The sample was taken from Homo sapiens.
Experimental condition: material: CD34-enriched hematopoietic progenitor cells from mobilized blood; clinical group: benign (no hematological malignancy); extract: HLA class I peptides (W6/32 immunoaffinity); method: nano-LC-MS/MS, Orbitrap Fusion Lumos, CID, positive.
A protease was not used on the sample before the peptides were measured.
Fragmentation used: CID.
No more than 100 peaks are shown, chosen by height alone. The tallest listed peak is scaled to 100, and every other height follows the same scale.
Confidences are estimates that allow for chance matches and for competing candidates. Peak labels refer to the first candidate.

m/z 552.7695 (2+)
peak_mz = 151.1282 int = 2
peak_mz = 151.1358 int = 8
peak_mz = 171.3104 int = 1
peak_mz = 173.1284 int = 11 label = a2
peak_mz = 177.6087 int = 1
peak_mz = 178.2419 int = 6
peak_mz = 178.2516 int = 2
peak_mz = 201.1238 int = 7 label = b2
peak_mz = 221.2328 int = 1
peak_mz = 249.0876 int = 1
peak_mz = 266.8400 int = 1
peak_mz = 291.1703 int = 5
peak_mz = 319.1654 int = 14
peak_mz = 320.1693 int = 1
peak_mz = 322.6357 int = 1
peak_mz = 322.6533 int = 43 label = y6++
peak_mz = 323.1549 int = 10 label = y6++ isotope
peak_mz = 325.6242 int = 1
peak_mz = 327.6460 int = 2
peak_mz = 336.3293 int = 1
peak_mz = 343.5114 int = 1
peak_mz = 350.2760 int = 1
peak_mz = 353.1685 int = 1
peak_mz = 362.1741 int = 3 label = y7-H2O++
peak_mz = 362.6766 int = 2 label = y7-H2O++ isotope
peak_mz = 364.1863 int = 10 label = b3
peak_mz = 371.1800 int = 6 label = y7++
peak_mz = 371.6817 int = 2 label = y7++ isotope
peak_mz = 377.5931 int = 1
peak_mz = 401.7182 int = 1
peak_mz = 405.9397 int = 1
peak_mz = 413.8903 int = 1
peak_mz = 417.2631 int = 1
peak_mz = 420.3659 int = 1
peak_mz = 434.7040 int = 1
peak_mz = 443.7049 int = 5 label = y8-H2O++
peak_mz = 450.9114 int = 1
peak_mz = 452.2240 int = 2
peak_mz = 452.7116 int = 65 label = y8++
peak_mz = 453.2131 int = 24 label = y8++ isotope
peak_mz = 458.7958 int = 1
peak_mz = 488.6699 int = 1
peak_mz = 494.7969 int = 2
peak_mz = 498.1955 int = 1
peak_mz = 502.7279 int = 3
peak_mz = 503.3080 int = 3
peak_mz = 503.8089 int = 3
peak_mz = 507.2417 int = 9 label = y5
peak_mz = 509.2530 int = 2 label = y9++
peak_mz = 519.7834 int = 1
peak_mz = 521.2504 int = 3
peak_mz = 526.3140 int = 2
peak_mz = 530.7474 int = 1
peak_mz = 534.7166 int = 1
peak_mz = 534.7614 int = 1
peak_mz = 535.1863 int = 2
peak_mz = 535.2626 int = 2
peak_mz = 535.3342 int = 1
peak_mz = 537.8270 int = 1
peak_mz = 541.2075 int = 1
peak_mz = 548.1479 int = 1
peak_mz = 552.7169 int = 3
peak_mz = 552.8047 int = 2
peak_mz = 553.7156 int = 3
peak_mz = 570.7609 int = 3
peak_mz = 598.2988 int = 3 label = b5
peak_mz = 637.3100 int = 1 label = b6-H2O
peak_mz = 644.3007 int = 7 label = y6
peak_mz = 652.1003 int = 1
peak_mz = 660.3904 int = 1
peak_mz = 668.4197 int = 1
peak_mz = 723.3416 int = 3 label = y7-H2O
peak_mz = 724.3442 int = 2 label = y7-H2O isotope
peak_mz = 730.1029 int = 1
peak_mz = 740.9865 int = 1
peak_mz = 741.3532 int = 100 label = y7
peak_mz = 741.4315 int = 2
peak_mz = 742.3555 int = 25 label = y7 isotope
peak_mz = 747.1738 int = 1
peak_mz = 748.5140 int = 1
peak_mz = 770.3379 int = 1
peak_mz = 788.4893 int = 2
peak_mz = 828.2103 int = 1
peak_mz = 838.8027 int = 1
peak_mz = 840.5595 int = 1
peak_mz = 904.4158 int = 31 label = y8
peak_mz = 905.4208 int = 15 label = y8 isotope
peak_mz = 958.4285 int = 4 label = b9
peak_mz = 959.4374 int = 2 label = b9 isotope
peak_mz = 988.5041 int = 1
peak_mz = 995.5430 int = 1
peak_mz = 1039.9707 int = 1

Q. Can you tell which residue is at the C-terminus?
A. Lysine [K].

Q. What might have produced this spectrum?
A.
  SIYPHGSTDK (0.99)